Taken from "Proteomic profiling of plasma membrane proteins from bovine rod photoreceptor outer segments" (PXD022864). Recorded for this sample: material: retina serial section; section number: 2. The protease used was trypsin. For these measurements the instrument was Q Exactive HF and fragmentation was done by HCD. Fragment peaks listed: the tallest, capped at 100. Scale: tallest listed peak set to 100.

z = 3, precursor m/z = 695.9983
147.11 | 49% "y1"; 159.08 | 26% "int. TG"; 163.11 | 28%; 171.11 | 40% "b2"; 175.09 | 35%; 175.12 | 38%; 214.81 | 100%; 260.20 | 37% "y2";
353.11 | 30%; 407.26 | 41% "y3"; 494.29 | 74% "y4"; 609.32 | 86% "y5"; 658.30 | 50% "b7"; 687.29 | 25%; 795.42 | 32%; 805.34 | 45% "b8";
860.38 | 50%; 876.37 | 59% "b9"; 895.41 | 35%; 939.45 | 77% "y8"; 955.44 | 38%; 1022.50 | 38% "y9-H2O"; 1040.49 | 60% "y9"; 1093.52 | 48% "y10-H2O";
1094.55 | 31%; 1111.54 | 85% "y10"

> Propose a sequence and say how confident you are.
{"LGVTDDGM[+15.9949]AVATGSWDSFLK": "near certain, 99%"}

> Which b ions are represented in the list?
b2, b7, b8 and b9.

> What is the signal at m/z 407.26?
The peak at m/z 407.26 comes from y3, that is, the last 3 residues (FLK), charge 1+.

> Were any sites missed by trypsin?
There are none.

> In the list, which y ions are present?
y1, y2, y3, y4, y5, y8, y9 and y10.